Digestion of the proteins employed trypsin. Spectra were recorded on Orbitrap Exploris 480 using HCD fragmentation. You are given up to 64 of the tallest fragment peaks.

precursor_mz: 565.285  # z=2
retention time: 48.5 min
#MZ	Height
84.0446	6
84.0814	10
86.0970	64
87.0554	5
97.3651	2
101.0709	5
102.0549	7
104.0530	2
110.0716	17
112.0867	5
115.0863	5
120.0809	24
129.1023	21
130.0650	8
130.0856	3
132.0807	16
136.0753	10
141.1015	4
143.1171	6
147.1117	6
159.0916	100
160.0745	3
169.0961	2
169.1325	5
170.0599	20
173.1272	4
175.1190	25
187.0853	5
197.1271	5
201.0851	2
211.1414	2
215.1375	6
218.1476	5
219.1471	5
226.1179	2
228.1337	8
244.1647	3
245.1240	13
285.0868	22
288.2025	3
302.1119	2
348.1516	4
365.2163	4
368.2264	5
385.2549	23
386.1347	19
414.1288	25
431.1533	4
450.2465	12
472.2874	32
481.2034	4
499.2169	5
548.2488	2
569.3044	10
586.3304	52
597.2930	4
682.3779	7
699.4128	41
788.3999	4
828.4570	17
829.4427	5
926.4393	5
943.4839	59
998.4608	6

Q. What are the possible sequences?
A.
1) WN[+0.9840]ELNSPLR - confident, 99%

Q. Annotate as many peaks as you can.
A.
84.04: imm E-H2O
86.10: imm L/I
87.06: imm N
102.05: imm E
112.09: imm R-NH3
159.09: imm W
175.12: y1+
228.13: y4-NH3++
285.09: b2-NH3+
288.20: y2+
302.11: b2+
368.23: y3-NH3+
385.25: y3+
414.13: b3-NH3+
431.15: b3+
472.29: y4+
569.30: y5-NH3+
586.33: y5+
699.41: y6+
828.46: y7+
943.48: y8+

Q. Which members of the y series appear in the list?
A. y1, y2, y3, y4, y5, y6, y7 and y8.

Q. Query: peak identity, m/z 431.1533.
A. m/z 431.1533 is due to b3+, that is, the first 3 residues (WNE), charge 1+.

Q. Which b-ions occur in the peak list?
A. b2 and b3.

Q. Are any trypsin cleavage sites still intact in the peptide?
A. No missed cleavages.